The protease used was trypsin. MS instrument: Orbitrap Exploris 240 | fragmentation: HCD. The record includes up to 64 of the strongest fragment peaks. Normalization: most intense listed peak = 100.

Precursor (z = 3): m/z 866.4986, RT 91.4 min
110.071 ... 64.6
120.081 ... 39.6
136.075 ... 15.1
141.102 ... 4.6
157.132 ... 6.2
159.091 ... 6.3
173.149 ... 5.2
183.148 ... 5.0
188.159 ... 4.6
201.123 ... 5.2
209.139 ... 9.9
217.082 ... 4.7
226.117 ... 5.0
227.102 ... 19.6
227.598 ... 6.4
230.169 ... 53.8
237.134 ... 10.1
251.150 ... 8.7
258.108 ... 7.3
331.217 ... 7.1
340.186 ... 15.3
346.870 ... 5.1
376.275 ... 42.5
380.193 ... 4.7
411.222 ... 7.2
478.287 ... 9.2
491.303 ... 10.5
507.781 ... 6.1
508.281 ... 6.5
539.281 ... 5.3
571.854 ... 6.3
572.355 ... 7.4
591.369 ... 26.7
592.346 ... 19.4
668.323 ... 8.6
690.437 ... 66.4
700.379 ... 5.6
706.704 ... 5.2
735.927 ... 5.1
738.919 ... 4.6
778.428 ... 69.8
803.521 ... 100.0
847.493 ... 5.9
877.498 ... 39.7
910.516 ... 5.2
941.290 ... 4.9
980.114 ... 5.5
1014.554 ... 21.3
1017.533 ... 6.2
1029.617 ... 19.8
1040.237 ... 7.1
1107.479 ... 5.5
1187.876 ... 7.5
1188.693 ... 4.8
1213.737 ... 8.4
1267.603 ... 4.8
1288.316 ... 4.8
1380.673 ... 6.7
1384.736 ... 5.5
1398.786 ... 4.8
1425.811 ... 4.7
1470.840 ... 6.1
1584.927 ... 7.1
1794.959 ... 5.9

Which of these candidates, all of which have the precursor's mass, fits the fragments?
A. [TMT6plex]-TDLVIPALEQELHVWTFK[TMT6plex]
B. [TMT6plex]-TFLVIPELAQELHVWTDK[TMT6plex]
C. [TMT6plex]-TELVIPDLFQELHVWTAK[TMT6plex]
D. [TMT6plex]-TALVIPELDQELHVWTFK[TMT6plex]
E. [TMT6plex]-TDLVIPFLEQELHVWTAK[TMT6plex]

It is B, [TMT6plex]-TFLVIPELAQELHVWTDK[TMT6plex]. b and y ions matched to peaks: 2 for A, 17 for B, 2 for C, 2 for D and 2 for E.

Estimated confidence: 99%
Matched peaks:
803.521: b5
778.428: y4
690.437: b4
110.071: imm. H
230.169: tag ion
376.275: y1
877.498: y5
120.081: imm. F
591.369: b3
1014.554: y6
1029.617: b7
227.102: int. PE
592.346: y3
340.186: int. IPE
491.303: y2
237.134: int. HV
209.139: int. HV-28
478.287: b2
251.150: int. LH
668.323: int. PELAQE
1213.737: b9
258.108: int. QE
411.222: int. PELA
331.217: b1
508.281: y6^2+i
159.091: imm. W
1470.840: b11
507.781: y6^2
1794.959: y13
1384.736: y9
539.281: int. PELAQ
217.082: int. TD
380.193: int. ELH